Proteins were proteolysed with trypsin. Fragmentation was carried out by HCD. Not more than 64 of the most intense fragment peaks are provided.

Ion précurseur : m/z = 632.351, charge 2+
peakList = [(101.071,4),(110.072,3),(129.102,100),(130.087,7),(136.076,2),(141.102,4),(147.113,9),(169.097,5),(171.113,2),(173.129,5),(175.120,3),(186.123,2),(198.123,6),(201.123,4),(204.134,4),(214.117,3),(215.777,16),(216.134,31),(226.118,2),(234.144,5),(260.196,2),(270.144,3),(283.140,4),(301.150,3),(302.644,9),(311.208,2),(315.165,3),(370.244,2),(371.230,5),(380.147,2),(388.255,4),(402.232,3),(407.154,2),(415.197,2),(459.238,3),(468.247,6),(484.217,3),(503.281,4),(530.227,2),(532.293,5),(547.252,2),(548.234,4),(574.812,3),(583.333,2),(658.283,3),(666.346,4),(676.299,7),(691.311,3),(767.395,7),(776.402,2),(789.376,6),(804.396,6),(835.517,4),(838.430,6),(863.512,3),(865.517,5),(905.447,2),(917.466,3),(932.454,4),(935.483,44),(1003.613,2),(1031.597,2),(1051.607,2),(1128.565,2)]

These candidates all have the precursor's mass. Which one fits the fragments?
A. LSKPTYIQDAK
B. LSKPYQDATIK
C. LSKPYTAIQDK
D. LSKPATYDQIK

It is D, LSKPATYDQIK.

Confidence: confident, 99%
Marked peaks: imm. Q at 101.071; y1-H2O at 129.102; y1-NH3 at 130.087; imm. Y at 136.076; y1 at 147.113; a2 at 173.129; b2 at 201.123; y2 at 260.196; internal-PAT at 270.144; b3-H2O at 311.208; y3-H2O at 370.244; y3-NH3 at 371.230; internal-TYD at 380.147; y3 at 388.255; internal-YDQ at 407.154; y8-H2O++ at 459.238; y8++ at 468.247; y4 at 503.281; y9++ at 532.293; internal-PATYD at 548.234; y5 at 666.346; y6 at 767.395; y7 at 838.430; y8-H2O at 917.466; y8 at 935.483
Probably co-isolated: VNSVPRPIPASK [z=2] - b2 at 214.117; y2 at 234.144; b3 at 301.150; y4 at 402.232; b8 at 863.512; b10 at 1031.597